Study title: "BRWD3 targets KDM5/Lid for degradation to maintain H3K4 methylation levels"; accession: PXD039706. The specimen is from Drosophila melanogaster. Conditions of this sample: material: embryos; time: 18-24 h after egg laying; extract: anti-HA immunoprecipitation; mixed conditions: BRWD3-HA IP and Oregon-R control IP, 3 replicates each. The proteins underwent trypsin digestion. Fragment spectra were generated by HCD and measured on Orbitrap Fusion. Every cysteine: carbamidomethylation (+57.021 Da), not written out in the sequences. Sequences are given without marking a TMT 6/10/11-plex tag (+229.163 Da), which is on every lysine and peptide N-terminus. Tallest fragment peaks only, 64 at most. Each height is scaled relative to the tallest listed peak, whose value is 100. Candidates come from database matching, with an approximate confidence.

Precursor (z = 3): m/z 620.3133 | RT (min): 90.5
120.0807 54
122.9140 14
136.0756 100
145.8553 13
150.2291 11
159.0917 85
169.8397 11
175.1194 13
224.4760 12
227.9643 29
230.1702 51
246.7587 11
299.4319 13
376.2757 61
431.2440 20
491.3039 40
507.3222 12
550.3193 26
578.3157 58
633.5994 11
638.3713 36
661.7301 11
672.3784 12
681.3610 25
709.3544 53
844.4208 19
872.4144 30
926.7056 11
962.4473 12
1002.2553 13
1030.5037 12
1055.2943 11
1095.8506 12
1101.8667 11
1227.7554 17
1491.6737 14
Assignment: SNFMYWYFDK
Assignment confidence: 99%
Monoisotopic mass: 1857.9166 Da; Precursor error: +0.8 ppm; Intensity explained: 70%; Bonds covered: 7 of 9; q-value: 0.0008; Protein match: Protein mesh (mesh, Q0KHY3); Organism: Drosophila melanogaster; Neutral mass: 1857.918 Da; Stretches of unproven order: S1-N2, W6-Y7
Assigned peaks:
120.0807 54 immonium F
122.9140 14 ?
136.0756 100 immonium Y
145.8553 13 ?
150.2291 11 ?
159.0917 85 immonium W
169.8397 11 ?
175.1194 13 ?
224.4760 12 ?
227.9643 29 ?
230.1702 51 intact tag
246.7587 11 ?
299.4319 13 ?
376.2757 61 y1
431.2440 20 b2
491.3039 40 y2
507.3222 12 ?
550.3193 26 a3
578.3157 58 b3
633.5994 11 ?
638.3713 36 y3
661.7301 11 ?
672.3784 12 ?
681.3610 25 a4
709.3544 53 b4
844.4208 19 a5
872.4144 30 b5
926.7056 11 ?
962.4473 12 ?
1002.2553 13 ?
1030.5037 12 ?
1055.2943 11 ?
1095.8506 12 ?
1101.8667 11 ?
1227.7554 17 ?
1491.6737 14 ?